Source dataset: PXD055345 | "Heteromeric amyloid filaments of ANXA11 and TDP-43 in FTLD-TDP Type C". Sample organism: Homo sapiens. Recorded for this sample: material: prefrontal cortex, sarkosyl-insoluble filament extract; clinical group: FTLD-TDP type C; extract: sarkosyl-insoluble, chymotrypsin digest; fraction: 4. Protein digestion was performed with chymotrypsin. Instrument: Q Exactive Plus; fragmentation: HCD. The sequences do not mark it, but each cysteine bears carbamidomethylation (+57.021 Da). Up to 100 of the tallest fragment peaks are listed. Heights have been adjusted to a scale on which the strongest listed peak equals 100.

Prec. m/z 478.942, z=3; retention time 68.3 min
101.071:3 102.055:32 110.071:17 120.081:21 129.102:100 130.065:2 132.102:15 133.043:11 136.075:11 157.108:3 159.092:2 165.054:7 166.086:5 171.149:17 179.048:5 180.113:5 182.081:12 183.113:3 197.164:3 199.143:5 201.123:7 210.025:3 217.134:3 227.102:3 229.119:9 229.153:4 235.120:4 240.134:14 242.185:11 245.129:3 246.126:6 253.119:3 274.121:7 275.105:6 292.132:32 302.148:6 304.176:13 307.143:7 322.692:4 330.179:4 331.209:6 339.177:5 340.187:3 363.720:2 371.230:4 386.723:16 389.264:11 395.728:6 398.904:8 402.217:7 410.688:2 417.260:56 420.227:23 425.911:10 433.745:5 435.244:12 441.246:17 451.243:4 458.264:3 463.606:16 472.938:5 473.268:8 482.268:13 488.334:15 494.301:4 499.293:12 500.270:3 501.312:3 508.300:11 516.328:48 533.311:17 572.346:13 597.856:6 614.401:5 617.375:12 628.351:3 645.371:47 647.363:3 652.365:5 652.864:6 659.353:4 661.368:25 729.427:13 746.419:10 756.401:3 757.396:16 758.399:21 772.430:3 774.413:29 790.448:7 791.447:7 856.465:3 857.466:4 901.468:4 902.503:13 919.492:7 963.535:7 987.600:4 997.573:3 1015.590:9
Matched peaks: [(102.06, "Imm-E"), (120.08, "Imm-F"), (132.10, "y1"), (133.04, "Imm-C(cam)"), (201.12, "int(VE-CO)"), (229.12, "int(VE)"), (242.19, "int(KI)"), (274.12, "y2-H2O"), (292.13, "y2"), (304.18, "b2"), (322.69, "y5-NH3^2"), (331.21, "y5^2"), (371.23, "int(EKI)"), (386.72, "y6-H2O^2"), (389.26, "a3"), (395.73, "y6^2"), (402.22, "y3-H2O"), (417.26, "b3"), (420.23, "y3"), (451.24, "y7-H2O^2"), (472.94, "precursor-H2O^3"), (473.27, "precursor-NH3^3"), (488.33, "a4"), (500.27, "int(EEKI)"), (508.30, "b8^2"), (516.33, "b4"), (533.31, "y4"), (572.35, "b9^2"), (617.38, "a5"), (628.35, "b5-NH3"), (645.37, "b5"), (652.37, "b10^2"), (652.86, "b10^2 iso1"), (746.42, "a6"), (756.40, "b6-H2O"), (772.43, "y6-H2O"), (774.41, "b6"), (790.45, "y6"), (902.50, "b7"), (919.49, "y7"), (987.60, "a8"), (997.57, "b8-H2O"), (1015.59, "b8")]
Putative peptide: RFLVEEKIKCL (0.99)
PTMs: only the fixed ones
Elemental formula: C65H111N17O17S
Monoisotopic mass: 1433.8065 Da
Share of listed intensity explained: 54%
Bond coverage: 9 of 10
Observed mass: 1433.804 Da